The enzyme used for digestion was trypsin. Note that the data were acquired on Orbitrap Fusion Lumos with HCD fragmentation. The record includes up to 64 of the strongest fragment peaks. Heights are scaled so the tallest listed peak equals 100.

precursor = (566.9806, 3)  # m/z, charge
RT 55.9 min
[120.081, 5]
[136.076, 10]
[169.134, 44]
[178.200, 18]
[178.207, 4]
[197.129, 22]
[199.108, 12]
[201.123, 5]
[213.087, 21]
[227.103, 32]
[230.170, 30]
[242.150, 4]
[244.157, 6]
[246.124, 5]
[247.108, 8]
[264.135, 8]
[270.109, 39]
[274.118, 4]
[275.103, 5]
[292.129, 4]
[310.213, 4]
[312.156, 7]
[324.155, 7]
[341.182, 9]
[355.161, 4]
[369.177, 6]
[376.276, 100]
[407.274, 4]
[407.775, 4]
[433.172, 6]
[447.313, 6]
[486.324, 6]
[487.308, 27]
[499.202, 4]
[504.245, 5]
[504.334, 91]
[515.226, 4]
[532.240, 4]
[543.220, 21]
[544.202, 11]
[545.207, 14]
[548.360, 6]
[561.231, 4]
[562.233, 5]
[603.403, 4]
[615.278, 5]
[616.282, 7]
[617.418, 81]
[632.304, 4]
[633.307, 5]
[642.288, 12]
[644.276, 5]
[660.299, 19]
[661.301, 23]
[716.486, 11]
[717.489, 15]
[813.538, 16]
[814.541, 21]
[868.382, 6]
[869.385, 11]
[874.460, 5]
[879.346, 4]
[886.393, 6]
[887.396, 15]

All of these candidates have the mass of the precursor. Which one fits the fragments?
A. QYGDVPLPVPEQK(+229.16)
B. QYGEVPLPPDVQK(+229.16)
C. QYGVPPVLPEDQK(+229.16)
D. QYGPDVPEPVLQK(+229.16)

Option D, QYGPDVPEPVLQK(+229.16).

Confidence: 99%
Peaks accounted for: 376.276 [y1] | 504.334 [y2] | 617.418 [y3] | 169.134 [int VP-28] | 270.109 [int GPD] | 227.103 [int PE] | 230.170 [whole tag] | 487.308 [y2-17] | 197.129 [int VP] | 543.220 [b5-18] | 213.087 [int PD] | 660.299 [b6] | 813.538 [y5] | 642.288 [b6-18] | 199.108 [int PE-28] | 716.486 [y4] | 544.202 [b5-17] | 136.076 [imm Y] | 264.135 [a2] | 312.156 [int PDV] | 324.155 [int PEP] | 244.157 [y2-17^2] | 486.324 [y2-18] | 868.382 [b8-18] | 433.172 [int YGPD] | 886.393 [b8] | 369.177 [int GPDV] | 275.103 [b2-17] | 310.213 [int PVL] | 274.118 [b2-18] | 292.129 [b2] | 242.150 [int LQ] | 561.231 [b5] | 407.274 [y5^2] | 632.304 [a6]